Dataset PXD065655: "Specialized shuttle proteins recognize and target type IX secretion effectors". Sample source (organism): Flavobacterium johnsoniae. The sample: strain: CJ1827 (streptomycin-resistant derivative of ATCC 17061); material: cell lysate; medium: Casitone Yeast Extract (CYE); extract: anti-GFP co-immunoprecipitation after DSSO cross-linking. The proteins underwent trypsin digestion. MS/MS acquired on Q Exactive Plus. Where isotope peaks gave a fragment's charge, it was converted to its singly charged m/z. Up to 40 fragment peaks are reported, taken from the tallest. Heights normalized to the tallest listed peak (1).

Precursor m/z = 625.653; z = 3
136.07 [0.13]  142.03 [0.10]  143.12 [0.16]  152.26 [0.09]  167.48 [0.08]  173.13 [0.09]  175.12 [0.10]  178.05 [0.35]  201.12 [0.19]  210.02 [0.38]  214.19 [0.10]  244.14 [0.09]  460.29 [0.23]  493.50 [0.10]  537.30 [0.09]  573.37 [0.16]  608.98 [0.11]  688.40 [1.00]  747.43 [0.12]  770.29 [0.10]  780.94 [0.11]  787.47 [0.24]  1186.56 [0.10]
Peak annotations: 175.12 y1 +R; 460.29 y4 +VVS; 573.37 y5 +I; 688.40 y6 +D; 787.47 y7 +V; 201.12 b2 +TV; 244.14 y2-H2O; 173.13 a2
Sequences that fit:
1. TVKGEDSEGNAVDIVVSR - 0.90
Formula: C77H131N23O31
Theoretical neutral mass: 1873.9381 Da
Backbone bonds with an ion: 6 of 17
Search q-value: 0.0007
Protein match: DNA-directed RNA polymerase subunit beta' (rpoC, A5FIJ4)
Position in protein: 980-997
Protein's organism: Flavobacterium johnsoniae
Precursor neutral mass: 1873.937 Da
Order not shown by the fragments: T1-V2, K3-A11, V15-S17